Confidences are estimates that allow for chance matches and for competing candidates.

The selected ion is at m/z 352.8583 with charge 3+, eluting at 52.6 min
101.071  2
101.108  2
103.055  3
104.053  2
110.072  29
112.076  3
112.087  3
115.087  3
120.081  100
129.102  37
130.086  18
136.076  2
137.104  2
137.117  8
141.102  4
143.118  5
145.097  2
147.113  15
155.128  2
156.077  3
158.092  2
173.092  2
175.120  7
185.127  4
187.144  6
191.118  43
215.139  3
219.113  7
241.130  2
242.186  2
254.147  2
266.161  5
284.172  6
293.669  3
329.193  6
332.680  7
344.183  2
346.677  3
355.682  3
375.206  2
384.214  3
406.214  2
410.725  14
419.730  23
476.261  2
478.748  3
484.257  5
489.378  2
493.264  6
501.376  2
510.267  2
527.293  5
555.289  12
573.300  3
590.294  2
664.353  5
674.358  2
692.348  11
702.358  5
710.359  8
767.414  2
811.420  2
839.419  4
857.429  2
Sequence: AFATRPEHK, probability 99%
Mods: none
Precursor error: +1.7 ppm
Intensity explained: 68%
Source protein: Caspase-4 (CASP4, P49662)
Observed mass: 1055.553 Da
Peaks accounted for: 147.113 y(1); 284.172 y(2); 510.267 y(4); 767.414 y(6); 384.214 y(6)(2+); 419.730 y(7)(2+); 493.264 y(8)(2+); 219.113 b(2); 129.102 y(1)-H2O; 130.086 y(1)-NH3; 266.161 y(2)-H2O; 375.206 y(6)-H2O(2+); 410.725 y(7)-H2O(2+); 484.257 y(8)-H2O(2+); 191.118 a(2); 145.097 internal AT-CO; 173.092 internal AT; 329.193 internal ATR; 476.261 internal FATR; 101.108 Imm-K; 110.072 Imm-H; 112.087 Imm-R-NH3; 120.081 Imm-F

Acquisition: Source species: Homo sapiens. The sample: material: formalin-fixed paraffin-embedded tumor tissue; clinical group: diffuse large B-cell lymphoma; mixed: patient tumor and super-SILAC cell line standard; extract: tryptic peptides, strong anion exchange fractionation. Proteolysis: trypsin. For these spectra the fragmentation method was HCD.